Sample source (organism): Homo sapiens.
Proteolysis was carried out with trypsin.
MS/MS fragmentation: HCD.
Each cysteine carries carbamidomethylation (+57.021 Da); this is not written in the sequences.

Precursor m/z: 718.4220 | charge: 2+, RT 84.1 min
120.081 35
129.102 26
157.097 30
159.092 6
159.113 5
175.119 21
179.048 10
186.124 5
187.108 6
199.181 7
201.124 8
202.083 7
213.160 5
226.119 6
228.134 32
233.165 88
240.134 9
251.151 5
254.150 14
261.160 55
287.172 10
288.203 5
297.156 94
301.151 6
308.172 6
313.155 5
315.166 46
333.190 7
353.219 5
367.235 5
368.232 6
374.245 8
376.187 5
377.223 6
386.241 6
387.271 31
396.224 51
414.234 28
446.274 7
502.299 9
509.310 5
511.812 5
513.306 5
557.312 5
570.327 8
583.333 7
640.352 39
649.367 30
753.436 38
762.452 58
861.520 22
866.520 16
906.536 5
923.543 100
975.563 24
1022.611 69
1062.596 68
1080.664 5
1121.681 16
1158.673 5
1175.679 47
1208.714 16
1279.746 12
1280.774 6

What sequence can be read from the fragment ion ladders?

The precursor ion at m/z 718.4220 carries charge 2+, so its neutral mass is 1434.829 Da.

Reading from the C-terminal end, the y series starts at water plus a proton (19.018):
y1 175.119: +156.101 = R
y3 333.190: +158.071 = a gap that fits A + S, or G + T (order open)
y4 446.274: +113.084 = L/I
y5 583.333: +137.059 = H
y6 640.352: +57.019 = G
y7 753.436: +113.084 = L/I
y8 866.520: +113.084 = L/I
y9 923.543: +57.023 = G
y10 1022.611: +99.068 = V
y11 1121.681: +99.070 = V
y12 1208.714: +87.033 = S
y13 1279.746: +71.032 = A
How far from the last y ion to MH+? 156.09 = a gap that fits R, or G + V (order open)

Here is the b series, read from the N-terminus and starting from a proton (1.007):
b(n) 157.097: +156.090 = a gap that fits R, or G + V (order open)
b(n) 228.134: +71.037 = A
b(n) 315.166: +87.032 = S
b(n) 414.234: +99.068 = V
b(n) 513.306: +99.072 = V
b(n) 570.327: +57.021 = G

The steps fix [gap 156.090]ASVVGLLGHL[gap 158.071]R, where a mass stands for residues that they leave open. Any L could be I.

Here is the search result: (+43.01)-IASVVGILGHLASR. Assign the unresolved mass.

156.090 = (+43.01)-I (calculated 156.090)
158.071 = AS (calculated 158.069)
Its calculated mass is 1434.831 Da, and the precursor gives 1434.829.

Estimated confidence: almost certain, 99%
Fragment annotation: 129.102 (a(1)) | 157.097 (b(1)) | 159.113 (internal SV-CO) | 175.119 (y(1)) | 187.108 (internal SV) | 228.134 (b(2)) | 251.151 (internal HL) | 287.172 (a(3)) | 297.156 (b(3)-H2O) | 308.172 (internal LGH) | 315.166 (b(3)) | 333.190 (y(3)) | 377.223 (y(7)²⁺) | 386.241 (a(4)) | 396.224 (b(4)-H2O) | 414.234 (b(4)) | 446.274 (y(4)) | 511.812 (y(10)²⁺) | 513.306 (b(5)) | 570.327 (b(6)) | 583.333 (y(5)) | 640.352 (y(6)) | 753.436 (y(7)) | 866.520 (y(8)) | 923.543 (y(9)) | 1022.611 (y(10)) | 1121.681 (y(11)) | 1208.714 (y(12)) | 1279.746 (y(13))